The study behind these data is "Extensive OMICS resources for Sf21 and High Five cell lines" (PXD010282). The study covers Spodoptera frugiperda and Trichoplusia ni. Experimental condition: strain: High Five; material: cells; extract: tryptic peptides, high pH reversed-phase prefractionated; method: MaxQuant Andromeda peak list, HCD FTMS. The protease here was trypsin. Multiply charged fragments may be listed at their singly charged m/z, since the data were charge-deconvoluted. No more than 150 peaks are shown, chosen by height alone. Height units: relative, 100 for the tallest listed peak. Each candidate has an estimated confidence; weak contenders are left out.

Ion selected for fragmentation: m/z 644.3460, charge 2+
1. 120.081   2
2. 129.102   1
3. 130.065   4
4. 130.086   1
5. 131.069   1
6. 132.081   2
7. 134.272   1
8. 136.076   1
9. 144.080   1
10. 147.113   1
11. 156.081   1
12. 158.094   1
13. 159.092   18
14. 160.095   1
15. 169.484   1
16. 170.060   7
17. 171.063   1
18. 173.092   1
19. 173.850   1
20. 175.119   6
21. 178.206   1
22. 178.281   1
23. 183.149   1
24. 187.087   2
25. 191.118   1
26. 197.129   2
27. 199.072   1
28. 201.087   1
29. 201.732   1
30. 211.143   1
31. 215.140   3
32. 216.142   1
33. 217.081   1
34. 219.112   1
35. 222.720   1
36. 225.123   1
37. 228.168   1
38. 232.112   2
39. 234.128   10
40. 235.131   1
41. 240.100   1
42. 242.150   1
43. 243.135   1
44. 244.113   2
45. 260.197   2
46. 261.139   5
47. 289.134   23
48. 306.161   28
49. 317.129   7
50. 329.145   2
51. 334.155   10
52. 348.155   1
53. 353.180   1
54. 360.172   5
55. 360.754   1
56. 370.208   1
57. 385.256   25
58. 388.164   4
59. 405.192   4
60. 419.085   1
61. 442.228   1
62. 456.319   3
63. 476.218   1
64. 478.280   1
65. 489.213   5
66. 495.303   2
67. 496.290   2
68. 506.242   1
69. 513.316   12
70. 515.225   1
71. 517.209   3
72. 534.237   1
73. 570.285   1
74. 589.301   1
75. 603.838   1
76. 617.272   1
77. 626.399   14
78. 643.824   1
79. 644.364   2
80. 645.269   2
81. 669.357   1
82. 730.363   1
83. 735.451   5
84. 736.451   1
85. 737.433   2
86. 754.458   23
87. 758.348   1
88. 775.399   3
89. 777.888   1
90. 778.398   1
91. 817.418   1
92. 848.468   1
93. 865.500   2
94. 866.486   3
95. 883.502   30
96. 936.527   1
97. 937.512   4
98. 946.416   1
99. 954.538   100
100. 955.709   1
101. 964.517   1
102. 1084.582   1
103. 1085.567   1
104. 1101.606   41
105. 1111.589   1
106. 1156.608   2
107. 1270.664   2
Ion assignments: 120.081 imm F, 158.094 y1-NH3, 159.092 imm W, 160.095 imm W isotope, 173.092 AE-CO internal, 175.119 y1, 183.149 PI-CO internal, 191.118 FA-CO internal, 201.087 AE internal, 211.143 PI internal, 219.112 FA internal, 242.150 QL internal, 306.161 a2, 329.145 AEQ internal, 334.155 b2, 348.155 FAE internal, 370.208 QLQ internal, 385.256 y3, 405.192 b3, 442.228 AEQL internal, 476.218 FAEQ internal, 495.303 y4-H2O, 496.290 y4-NH3, 506.242 a4, 513.316 y4, 534.237 b4, 626.399 y5, 737.433 y6-NH3, 754.458 y6, 758.348 b6-NH3, 883.502 y7, 936.527 y8-H2O, 937.512 y8-NH3, 954.538 y8, 1084.582 y9-NH3, 1101.606 y9
Peptide: WFAEQLQPIR (99%)
Elemental formula: C61H90N16O15 | Monoisotopic mass: 1286.6772 Da | Precursor mass error: +0.2 ppm | Intensity explained: 71% | Bond coverage: 8 of 9 | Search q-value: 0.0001 | Protein match: MAP kinase-activating death domain protein (LOC113508383, A0A7E5X1X9) | Residues: 664-673 | Observed mass: 1286.677 Da | Order not shown by the fragments: P8-I9